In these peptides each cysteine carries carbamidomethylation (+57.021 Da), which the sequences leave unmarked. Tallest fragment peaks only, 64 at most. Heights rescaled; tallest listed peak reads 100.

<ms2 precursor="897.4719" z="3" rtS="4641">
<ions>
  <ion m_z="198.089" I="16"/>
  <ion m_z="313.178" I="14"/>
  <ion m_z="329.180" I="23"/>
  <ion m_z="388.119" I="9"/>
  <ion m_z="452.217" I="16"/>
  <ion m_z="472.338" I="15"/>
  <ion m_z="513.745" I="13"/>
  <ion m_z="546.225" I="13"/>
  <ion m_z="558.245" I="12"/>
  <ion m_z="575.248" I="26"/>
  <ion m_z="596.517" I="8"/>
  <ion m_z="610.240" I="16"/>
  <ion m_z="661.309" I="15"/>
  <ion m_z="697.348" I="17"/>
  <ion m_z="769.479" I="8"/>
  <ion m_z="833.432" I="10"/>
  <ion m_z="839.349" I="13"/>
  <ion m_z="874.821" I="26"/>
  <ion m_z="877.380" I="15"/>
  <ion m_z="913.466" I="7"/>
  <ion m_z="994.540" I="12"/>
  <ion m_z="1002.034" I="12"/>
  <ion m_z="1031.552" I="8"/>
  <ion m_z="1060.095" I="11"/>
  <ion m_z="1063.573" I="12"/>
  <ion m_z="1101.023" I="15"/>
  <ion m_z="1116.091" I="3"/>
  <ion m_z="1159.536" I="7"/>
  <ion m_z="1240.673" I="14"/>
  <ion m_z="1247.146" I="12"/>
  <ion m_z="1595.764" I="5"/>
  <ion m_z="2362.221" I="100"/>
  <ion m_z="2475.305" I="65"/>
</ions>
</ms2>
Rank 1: NTLMDLNIETEYLKDQPEALVLK (0.90)
PTMs: none
Precursor error: +2.0 ppm
Bond coverage: 6 of 22
Observed mass: 2689.394 Da
Order taken from the database: N1-T2, N7-Q16, P17-K23
Peak assignments: 198.09 = b2-H2O; 329.18 = b3; 575.25 = b5; 769.48 = y7; 1002.03 = y17++; 1101.02 = b19-H2O++; 1116.09 = y19++; 2362.22 = y20; 2475.31 = y21

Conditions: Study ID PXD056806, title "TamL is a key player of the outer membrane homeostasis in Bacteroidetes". Sample source (organism): Flavobacterium johnsoniae. The sample: medium: CYE medium. Enzymatic digestion was performed using trypsin. Acquired on timsTOF Pro.